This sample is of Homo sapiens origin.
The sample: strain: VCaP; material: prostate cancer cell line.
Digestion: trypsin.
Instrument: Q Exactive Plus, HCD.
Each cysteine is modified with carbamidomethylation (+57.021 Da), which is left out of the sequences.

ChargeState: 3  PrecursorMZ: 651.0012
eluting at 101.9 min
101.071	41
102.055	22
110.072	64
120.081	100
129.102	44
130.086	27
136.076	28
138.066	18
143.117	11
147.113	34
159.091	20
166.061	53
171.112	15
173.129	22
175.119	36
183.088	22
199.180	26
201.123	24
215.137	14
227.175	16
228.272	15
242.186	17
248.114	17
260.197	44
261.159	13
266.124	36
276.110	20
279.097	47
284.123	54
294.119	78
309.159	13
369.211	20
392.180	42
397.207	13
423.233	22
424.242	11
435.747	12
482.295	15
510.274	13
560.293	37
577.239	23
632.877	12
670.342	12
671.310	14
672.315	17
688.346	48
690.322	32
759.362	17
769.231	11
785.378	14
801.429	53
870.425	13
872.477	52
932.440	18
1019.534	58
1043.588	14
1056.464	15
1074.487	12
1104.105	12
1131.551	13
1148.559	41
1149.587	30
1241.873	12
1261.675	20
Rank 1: (fo)-HQPADLLEFALQHFTR
How sure: 0.85
Next best: another sequence or form (confidence 0.15)
Molecular formula: C89H131N25O25 | Precursor error: +3.6 ppm | Matched intensity: 57% | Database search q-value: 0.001 | Observed mass: 1949.982 Da
Annotated peaks:
imm. Q: 101.071
imm. E: 102.055
imm. H: 110.072
imm. F: 120.081
a1: 138.066
b1: 166.061
y1: 175.119
internal LL-CO: 199.180
internal LL: 227.175
a2: 266.124
b2-H2O: 276.110
internal PAD: 284.123
b2: 294.119
internal PADL: 397.207
y3: 423.233
y8++: 510.274
y4: 560.293
b5: 577.239
y5-H2O: 670.342
b6-H2O: 672.315
y5: 688.346
b6: 690.322
y6: 801.429
y7: 872.477
b8: 932.440
y8: 1019.534
y9-NH3: 1131.551
y10: 1261.675